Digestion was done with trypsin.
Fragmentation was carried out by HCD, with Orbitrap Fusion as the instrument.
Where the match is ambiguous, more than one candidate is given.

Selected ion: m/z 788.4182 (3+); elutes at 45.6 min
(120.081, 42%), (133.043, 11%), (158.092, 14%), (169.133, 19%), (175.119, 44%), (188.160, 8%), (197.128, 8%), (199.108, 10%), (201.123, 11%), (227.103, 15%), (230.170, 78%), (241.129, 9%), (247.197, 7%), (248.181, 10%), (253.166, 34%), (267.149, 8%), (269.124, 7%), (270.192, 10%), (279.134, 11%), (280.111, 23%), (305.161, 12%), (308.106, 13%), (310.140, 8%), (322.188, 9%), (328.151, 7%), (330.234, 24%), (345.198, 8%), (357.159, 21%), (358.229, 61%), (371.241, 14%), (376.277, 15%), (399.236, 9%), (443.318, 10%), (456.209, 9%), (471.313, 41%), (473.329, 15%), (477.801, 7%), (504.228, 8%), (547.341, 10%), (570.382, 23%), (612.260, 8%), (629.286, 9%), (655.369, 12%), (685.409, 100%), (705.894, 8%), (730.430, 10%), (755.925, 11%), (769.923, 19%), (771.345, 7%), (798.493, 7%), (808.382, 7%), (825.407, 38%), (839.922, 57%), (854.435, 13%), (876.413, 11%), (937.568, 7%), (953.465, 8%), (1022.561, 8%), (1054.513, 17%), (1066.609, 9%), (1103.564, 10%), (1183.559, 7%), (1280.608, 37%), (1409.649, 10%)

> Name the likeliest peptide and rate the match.
1. [TMT6plex]-QLVDIREPETQPVC[Carbamidomethyl]FFR - 0.99

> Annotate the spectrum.
y1 at 175.119 | y2 at 322.188 | y4 at 629.286 | y6 at 825.407 | y7 at 953.465 | y8 at 1054.513 | y9 at 1183.559 | y10 at 1280.608 | y11 at 1409.649 | y13(2+) at 839.922 | b1 at 358.229 | b2 at 471.313 | b3 at 570.382 | b4 at 685.409 | b5 at 798.493 | b6(2+) at 477.801 | b9(2+) at 655.369 | b10(2+) at 705.894 | b11(2+) at 769.923 | y1-NH3 at 158.092 | y2-NH3 at 305.161 | y4-NH3 at 612.260 | y6-NH3 at 808.382 | b6-NH3 at 937.568 | b7-NH3 at 1066.609 | a1 at 330.234 | a2 at 443.318 | PV-CO internal at 169.133 | PV internal at 197.128 | EP-CO internal at 199.108 | EP internal at 227.103 | IR internal at 270.192 | C[Carbamidomethyl]F-CO internal at 280.111 | C[Carbamidomethyl]F internal at 308.106 | PET-H2O internal at 310.140 | PET internal at 328.151 | PVC[Carbamidomethyl] internal at 357.159 | IRE internal at 399.236 | PETQ internal at 456.209 | PVC[Carbamidomethyl]F internal at 504.228 | imm. F at 120.081 | imm. C(cam) at 133.043 | whole tag at 230.170

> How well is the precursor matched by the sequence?
m/z calculated: 788.4175. Resulting error: +0.9 ppm.